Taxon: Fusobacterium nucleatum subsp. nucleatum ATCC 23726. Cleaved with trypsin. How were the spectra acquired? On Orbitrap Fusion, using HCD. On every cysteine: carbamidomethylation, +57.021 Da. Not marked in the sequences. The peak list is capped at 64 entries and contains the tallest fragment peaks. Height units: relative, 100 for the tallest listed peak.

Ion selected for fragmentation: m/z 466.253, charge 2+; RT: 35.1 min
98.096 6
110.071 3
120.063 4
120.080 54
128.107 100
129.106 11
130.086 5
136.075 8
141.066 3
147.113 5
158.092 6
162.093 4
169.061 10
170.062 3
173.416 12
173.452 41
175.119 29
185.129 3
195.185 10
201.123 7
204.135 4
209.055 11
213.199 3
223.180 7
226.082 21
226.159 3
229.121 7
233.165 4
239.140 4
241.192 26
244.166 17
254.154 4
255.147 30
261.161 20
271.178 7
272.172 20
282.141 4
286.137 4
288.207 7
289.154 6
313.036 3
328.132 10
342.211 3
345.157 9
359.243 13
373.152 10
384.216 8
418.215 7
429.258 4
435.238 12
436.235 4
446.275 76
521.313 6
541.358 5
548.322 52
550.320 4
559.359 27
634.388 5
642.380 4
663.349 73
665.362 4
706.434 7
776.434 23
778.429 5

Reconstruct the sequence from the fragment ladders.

Precursor: m/z 466.253; charge: 2+; neutral mass: 930.491 Da.

y ladder (C-terminus first), start = water + proton (19.018):
y1 175.119: +156.101 = R
y2 288.207: +113.088 = L/I
y3 359.243: +71.036 = A
y4 446.275: +87.032 = S
y5 559.359: +113.084 = L/I
y6 706.434: +147.075 = F
What remains between the final y ion and the whole peptide (MH+)? 225.06 = a gap, left open

b-ion ladder, read starting at the N-terminus, from a single proton (1.007):
b? 226.082: +225.075 = a gap, left open
b? 373.152: +147.070 = F

So far the sequence reads [225.075 Da]FLSALR, with masses in place of the unread parts. L is written for L/I.

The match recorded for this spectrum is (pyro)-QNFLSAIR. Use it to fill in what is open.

(pyro)-QN accounts for the 225.075 gap (calc. 225.075).
Whole peptide: calculated 930.492 Da, measured 930.491.

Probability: 99%
Peak annotations:
446.28	y4
120.08	imm(F)
175.12	y1
559.36	y5
226.08	b2
359.24	y3
209.06	b2-NH3
373.15	b3
345.16	a3
271.18	y2-NH3
288.21	y2
706.43	y6
158.09	y1-NH3
342.21	y3-NH3